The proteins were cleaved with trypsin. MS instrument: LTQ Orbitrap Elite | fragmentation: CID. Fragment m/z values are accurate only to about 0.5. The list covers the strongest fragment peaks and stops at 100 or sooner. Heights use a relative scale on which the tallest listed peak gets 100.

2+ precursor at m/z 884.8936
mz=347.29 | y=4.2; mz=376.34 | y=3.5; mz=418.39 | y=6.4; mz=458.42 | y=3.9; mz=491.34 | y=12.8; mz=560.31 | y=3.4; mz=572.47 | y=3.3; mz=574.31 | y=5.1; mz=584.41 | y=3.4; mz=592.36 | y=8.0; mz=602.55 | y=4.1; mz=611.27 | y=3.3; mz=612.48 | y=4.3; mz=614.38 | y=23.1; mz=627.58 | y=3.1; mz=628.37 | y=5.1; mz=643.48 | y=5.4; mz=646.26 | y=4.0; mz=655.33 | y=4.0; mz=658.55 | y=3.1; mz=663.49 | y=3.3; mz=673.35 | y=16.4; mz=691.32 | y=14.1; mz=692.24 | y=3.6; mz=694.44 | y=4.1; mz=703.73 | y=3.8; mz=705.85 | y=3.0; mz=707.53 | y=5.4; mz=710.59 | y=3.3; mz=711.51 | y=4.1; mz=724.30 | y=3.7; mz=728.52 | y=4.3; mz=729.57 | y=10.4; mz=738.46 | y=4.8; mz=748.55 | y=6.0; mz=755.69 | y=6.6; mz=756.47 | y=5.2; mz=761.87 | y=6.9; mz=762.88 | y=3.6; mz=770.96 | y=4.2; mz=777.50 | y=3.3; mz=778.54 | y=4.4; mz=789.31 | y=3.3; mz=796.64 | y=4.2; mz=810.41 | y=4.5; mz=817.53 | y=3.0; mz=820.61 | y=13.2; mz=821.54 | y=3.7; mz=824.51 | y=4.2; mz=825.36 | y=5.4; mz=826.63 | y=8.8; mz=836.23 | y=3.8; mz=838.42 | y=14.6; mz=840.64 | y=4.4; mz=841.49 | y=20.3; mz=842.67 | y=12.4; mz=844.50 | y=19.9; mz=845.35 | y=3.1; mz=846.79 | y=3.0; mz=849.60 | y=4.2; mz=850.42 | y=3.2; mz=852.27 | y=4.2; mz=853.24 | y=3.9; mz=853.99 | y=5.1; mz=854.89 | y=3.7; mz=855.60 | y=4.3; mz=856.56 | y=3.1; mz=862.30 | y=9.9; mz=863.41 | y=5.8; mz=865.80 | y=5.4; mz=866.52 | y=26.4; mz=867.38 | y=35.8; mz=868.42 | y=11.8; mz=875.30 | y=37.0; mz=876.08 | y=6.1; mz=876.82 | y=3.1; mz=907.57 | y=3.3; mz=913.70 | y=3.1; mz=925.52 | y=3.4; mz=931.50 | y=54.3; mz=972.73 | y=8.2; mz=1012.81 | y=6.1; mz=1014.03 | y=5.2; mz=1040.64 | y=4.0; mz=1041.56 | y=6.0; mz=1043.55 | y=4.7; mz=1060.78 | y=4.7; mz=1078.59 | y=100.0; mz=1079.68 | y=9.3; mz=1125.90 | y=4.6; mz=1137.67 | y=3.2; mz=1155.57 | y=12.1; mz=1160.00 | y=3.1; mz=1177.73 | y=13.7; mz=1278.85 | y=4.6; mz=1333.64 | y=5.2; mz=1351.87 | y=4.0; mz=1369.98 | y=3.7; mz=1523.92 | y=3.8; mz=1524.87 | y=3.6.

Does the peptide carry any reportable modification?
Modifications to report: none.

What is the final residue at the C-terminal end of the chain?
Residue: arginine (R).

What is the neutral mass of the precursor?
With 1.00728 as the proton mass, (m/z − 1.00728) × 2 = 1767.773 Da.

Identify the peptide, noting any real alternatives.
MEDDTVFSDDPVATAR
Reliability: confident

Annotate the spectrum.
347.29 (y3); 418.39 (y4); 614.38 (y6); 729.57 (y7); 844.50 (y8); 931.50 (y9); 1078.59 (y10); 1177.73 (y11); 1278.85 (y12); 376.34 (b3); 491.34 (b4); 592.36 (b5); 691.32 (b6); 838.42 (b7); 925.52 (b8); 1155.57 (b10); 711.51 (y7-18); 826.63 (y8-18); 574.31 (b5-18); 673.35 (b6-18); 820.61 (b7-18); 907.57 (b8-18); 1333.64 (b12-18); 692.24 (b6 isotope); 821.54 (b7-18 isotope); 845.35 (y8 isotope); 1079.68 (y10 isotope)

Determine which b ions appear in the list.
b3, b4, b5, b6, b7, b8 and b10.

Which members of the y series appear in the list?
y3, y4, y6, y7, y8, y9, y10, y11 and y12.

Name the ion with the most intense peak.
The signal at m/z 1078.59 corresponds to y10, namely the last 10 residues (FSDDPVATAR), charge 1+.

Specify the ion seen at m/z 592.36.
At m/z 592.36 the ion is b5, which denotes the first 5 residues (MEDDT), charge 1+.